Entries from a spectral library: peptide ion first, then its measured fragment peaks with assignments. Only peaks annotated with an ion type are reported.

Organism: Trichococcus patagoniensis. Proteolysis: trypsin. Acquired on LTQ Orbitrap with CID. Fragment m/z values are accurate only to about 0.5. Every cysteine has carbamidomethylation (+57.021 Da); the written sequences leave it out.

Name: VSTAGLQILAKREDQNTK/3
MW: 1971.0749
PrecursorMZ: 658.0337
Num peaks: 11
490.2 71 y(4)
545.2 85 y(9)++
596.0 586 y(16)+++
625.0 286 y(17)+++
640.3 167 b(7)-NH3
722.5 201 y(12)++
778.8 139 y(13)++
807.5 999 y(14)++
843.1 557 y(15)++
893.4 937 y(16)++
936.8 575 y(17)++
Match probability: 99%

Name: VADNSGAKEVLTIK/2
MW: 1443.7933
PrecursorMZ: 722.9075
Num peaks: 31
361.2 116 y(3)
474.3 140 y(4)
573.3 301 y(5)
580.3 778 y(11)++
593.4 83 b(12)++
598.2 206 b(7)-NH3
615.0 71 b(7)
637.8 586 y(12)++
673.6 684 y(13)++
702.3 266 y(6)
703.2 106 y(6) iso1
713.8 999 precursor-H2O++
830.3 225 y(7)
872.3 267 b(9)
873.3 75 b(9) iso1
958.4 449 y(9)
959.4 229 y(9) iso1
971.4 196 b(10)
972.2 130 b(10) iso1
1045.4 244 y(10)
1084.5 328 b(11)
1085.4 150 b(11) iso1
1159.4 119 y(11)
1167.4 334 b(12)-H2O
1185.4 296 b(12)
1257.5 83 y(12)-NH3
1274.4 87 y(12)
1275.5 81 y(12) iso1
1281.5 85 b(13)-NH3
1298.5 286 b(13)
1299.5 158 b(13) iso1
Match probability: 99%

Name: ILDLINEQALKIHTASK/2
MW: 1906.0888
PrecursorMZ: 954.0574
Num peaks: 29
341.9 130 b(3)
406.3 218 y(4)
455.0 134 b(4)
543.2 395 y(5)
656.2 233 y(6)
682.2 135 b(6)
727.0 111 y(13)++
783.6 958 y(14)++
801.9 297 b(14)++
837.3 227 b(15)++
840.7 360 y(15)++
897.4 624 y(8)
944.9 929 precursor-H2O++
968.4 352 y(9)
993.3 140 b(9)-NH3
1010.2 225 b(9)
1079.4 149 y(10)-NH3
1096.4 434 y(10)
1105.4 90 b(10)-H2O
1106.4 139 b(10)-NH3
1123.4 318 b(10)
1207.6 90 y(11)-H2O
1225.4 169 y(11)
1339.6 999 y(12)
1340.6 225 y(12) iso1
1364.4 702 b(12)
1365.4 317 b(12) iso1
1501.6 321 b(13)
1602.7 142 b(14)
Match probability: 99%